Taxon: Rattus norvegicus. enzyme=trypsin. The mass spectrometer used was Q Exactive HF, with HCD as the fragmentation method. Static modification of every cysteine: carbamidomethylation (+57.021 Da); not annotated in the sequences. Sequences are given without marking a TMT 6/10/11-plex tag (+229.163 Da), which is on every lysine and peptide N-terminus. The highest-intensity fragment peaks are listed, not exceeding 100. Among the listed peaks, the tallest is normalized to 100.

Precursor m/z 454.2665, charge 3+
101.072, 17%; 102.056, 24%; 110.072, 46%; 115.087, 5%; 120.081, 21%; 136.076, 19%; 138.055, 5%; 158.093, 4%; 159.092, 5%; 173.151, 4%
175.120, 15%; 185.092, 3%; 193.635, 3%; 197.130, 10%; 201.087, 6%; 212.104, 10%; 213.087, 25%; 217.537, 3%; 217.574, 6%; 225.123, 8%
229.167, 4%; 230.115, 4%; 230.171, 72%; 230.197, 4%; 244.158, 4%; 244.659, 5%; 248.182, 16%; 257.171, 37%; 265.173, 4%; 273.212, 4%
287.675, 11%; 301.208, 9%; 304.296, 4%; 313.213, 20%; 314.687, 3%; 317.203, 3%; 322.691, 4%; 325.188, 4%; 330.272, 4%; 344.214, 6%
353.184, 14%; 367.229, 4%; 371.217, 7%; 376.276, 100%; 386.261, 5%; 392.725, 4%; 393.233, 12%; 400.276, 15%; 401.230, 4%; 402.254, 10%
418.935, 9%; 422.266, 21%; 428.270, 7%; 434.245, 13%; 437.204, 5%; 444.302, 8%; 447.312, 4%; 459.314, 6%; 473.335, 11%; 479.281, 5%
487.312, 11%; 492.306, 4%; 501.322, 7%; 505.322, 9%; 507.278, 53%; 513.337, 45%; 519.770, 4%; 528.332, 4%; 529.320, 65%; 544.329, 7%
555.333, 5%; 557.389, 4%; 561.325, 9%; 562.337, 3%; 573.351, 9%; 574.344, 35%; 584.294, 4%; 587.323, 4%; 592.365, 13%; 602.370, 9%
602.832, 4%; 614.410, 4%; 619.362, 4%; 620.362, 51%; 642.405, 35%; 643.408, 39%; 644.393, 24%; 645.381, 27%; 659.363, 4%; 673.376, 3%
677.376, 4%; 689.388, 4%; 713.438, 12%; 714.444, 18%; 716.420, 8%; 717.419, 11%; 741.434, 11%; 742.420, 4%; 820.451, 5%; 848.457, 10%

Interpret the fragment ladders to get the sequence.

From precursor m/z 454.2665 and charge 3+, the neutral mass comes to 1359.778 Da.

y ladder, read from the C-terminal end, beginning with water plus a proton (19.018):
y1 376.276: +357.258 = K(+229.16)
y2 513.337: +137.061 = H
y4 741.434: +228.097 = possibly D + L/I, or E + V, or M + P, or N + N (order not shown)
From the last y ion to the whole peptide (MH+): 619.35 = a stretch that the mass alone does not identify

The b series is read from the N-terminus and starts from a proton (1.007):
b1 393.233: +392.226 = Y with the terminal +229.16
b2 507.278: +114.045 = N
b3 620.362: +113.084 = L/I
b4 717.419: +97.057 = P
b5 848.457: +131.038 = M
MH+ less water exceeds the last b ion by 494.32, corresponding to possibly H + K(+229.16) (order not shown)

The match is YNLPMHK (calculated mass 1359.774 Da). Telling L from I takes more than these masses.

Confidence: 0.98
Explained peaks: 376.276 -> y1 | 230.171 -> intact tag | 507.278 -> b2 | 620.362 -> b3 | 110.072 -> immonium H | 513.337 -> y2 | 257.171 -> y2(2+) | 136.076 -> immonium Y | 592.365 -> a3 | 393.233 -> b1 | 741.434 -> y4 | 717.419 -> b4 | 848.457 -> b5 | 371.217 -> y4(2+) | 479.281 -> a2 | 322.691 -> y3(2+) | 325.188 -> internal-NLP